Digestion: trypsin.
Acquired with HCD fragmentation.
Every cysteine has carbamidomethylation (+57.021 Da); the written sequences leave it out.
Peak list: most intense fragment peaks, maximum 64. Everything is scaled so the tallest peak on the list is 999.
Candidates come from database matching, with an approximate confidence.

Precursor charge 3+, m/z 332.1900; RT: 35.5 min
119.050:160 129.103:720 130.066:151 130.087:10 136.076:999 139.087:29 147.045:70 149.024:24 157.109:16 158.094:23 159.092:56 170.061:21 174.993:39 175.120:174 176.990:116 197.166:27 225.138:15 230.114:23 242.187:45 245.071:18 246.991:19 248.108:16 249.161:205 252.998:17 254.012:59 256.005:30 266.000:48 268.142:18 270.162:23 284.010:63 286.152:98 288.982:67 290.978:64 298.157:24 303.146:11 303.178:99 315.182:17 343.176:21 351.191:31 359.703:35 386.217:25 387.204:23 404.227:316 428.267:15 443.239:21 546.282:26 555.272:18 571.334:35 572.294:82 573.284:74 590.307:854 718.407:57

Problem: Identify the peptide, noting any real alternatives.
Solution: YIKWTQR, probability 90%

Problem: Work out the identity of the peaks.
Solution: 136.076 Y immonium, 590.307 y4, 404.227 y3, 249.161 a2, 175.120 y1, 303.178 y2, 286.152 y2-NH3, 572.294 y4-H2O, 573.284 y4-NH3, 718.407 y5, 159.092 W immonium, 242.187 int IK, 359.703 y5++, 351.191 y5-NH3++, 386.217 y3-H2O, 158.094 y1-NH3, 230.114 int TQ, 387.204 y3-NH3, 315.182 int KW, 157.109 y1-H2O, 428.267 int IKW